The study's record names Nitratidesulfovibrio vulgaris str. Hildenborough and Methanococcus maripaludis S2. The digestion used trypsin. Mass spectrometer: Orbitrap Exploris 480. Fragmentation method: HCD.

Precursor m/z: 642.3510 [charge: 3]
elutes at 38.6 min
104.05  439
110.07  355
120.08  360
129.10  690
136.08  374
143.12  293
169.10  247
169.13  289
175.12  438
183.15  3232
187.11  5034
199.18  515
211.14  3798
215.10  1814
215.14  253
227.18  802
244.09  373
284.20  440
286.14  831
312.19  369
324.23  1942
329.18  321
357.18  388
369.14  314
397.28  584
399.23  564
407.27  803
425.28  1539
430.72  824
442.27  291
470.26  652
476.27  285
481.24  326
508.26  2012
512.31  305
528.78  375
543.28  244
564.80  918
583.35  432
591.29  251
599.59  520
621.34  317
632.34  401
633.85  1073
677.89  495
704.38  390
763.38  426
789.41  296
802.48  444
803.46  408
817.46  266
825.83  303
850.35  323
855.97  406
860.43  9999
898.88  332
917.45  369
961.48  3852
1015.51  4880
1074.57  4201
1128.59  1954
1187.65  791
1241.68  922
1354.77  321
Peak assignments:
mz,ion
175.12,y1
789.41,y6
1015.51,y8
508.26,y8²⁺
1128.59,y9
564.80,y9²⁺
1241.68,y10
621.34,y10²⁺
1354.77,y11
677.89,y11²⁺
855.97,y15²⁺
215.10,b2
286.14,b3
187.11,a2
244.09,ADG internal
284.20,GLL internal
324.23,ILP internal
357.18,ADGL internal
397.28,GLLI internal
399.23,DGLL internal
Suggested sequence: DVADGLLILPEEVEKER (prob. 99%)
PTMs: none; Formula: C84H141N21O30; Monoisotopic mass: 1924.0153 Da; Error: +8.2 ppm; Share of listed intensity explained: 37%; Bonds covered: 8 of 16; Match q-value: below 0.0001; Taxon: Nitratidesulfovibrio vulgaris; Measured neutral mass: 1924.031 Da